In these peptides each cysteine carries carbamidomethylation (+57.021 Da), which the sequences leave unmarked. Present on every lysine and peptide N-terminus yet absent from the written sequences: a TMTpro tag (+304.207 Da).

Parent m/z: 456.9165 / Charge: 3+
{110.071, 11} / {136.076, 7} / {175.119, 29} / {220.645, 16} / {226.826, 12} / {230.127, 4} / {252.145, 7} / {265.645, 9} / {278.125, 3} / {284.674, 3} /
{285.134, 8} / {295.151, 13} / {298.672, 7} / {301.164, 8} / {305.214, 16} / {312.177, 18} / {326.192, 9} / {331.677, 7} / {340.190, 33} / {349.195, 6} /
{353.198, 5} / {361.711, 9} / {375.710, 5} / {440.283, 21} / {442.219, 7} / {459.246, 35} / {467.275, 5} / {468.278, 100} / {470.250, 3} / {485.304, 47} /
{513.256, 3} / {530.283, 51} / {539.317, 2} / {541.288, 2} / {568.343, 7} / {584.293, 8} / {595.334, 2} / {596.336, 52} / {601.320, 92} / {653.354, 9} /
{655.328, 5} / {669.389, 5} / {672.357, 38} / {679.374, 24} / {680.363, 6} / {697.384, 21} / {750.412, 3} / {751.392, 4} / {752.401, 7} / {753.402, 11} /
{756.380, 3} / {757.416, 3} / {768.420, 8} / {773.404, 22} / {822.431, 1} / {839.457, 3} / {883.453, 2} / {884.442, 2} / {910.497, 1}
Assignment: YQTAAAFHR
Reliability: firm, 99%
Other possibilities: nothing close
Modifications: only the fixed ones; Elemental formula: C56[13C]7H94N16[15N]2O16; Intensity explained: 75%; Cleavages seen: 8 of 8; From protein: Pkn protein (pkn, Q6MIK7); Organism: Bdellovibrio bacteriovorus; Observed mass: 1367.728 Da; Residues whose order the peaks leave open: none
Assignments: 110.07 is immonium H | 136.08 is immonium Y | 175.12 is y1 | 230.13 is y3^2 | 265.65 is y4^2 | 285.13 is int FH | 295.15 is y2-17 | 301.16 is y5^2 | 305.21 is intact tag | 312.18 is y2 | 440.28 is a1 | 442.22 is y3-17 | 459.25 is y3 | 468.28 is b1 | 513.26 is y4-17 | 530.28 is y4 | 568.34 is a2 | 584.29 is y5-17 | 596.34 is b2 | 601.32 is y5 | 655.33 is y6-17 | 669.39 is a3 | 672.36 is y6 | 679.37 is b3-18 | 680.36 is b3-17 | 697.38 is b3 | 750.41 is b4-18 | 751.39 is b4-17 | 756.38 is y7-17 | 768.42 is b4 | 773.40 is y7 | 822.43 is b5-17 | 839.46 is b5 | 883.45 is y8-18 | 884.44 is y8-17 | 910.50 is b6

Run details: Organism(s): Bdellovibrio bacteriovorus HD100. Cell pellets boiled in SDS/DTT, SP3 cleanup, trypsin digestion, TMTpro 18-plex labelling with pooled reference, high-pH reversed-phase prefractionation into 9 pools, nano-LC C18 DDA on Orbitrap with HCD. The sample: strain: HD100 and K-12 MG1655; material: cell pellet; genotype: wild type; medium: Ca/HEPES buffer. Enzyme used for proteolysis: trypsin. The spectra were recorded on Orbitrap Fusion Lumos.